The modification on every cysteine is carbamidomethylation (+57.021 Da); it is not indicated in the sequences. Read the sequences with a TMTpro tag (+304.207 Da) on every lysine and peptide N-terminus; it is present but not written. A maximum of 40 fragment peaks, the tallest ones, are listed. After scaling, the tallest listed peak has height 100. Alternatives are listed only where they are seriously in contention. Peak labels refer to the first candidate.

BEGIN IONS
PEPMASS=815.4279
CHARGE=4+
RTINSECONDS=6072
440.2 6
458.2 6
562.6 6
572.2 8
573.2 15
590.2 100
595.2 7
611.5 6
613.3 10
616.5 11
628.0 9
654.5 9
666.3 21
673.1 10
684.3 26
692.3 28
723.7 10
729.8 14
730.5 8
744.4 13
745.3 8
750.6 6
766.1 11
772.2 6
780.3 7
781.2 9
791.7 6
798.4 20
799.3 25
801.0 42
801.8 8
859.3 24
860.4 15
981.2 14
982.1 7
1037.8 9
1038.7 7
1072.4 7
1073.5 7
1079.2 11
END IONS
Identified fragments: 744.4 = y6 | 859.3 = y7 +D | 1072.4 = y9 +NV | 590.2 = b2 +RE | 616.5 = b8 2+ | 673.1 = b9 2+ +L | 723.7 = b10 2+ +T | 981.2 = b15 2+ | 1037.8 = b16 2+ +I | 572.2 = b2-H2O | 573.2 = b2-NH3 | 745.3 = y6 isotope | 860.4 = y7 isotope
Ranked matches: {"REEEANVVLTGTVEEILNVDPVQHTY": 0.85}
Modifications: only the fixed ones; Theoretical neutral mass: 3257.6740 Da; Explained intensity: 42%; Cleavages seen: 9 of 25; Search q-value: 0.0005; Species: Homo sapiens; Observed mass: 3257.682 Da; Cleavage: one end was not made by the enzyme; Order not shown by the fragments: R1-E2, E3-V8, G11-E15, N18-V19, P21-Y26

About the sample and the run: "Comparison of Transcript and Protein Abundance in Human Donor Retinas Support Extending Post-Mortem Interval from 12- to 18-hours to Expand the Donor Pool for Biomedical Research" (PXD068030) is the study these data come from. The material is from Homo sapiens. Sample details: material: retina (macular punch inferior to fovea); mixed in multiplex: post-mortem interval 12 h and 18 h, 7 donors; fraction: high pH fraction 21% acetonitrile. Proteolysis was carried out with trypsin. The fragmentation method was CID, and the measurements were made on Orbitrap Eclipse. Fragment masses are of low resolution, good to about 0.5 m/z.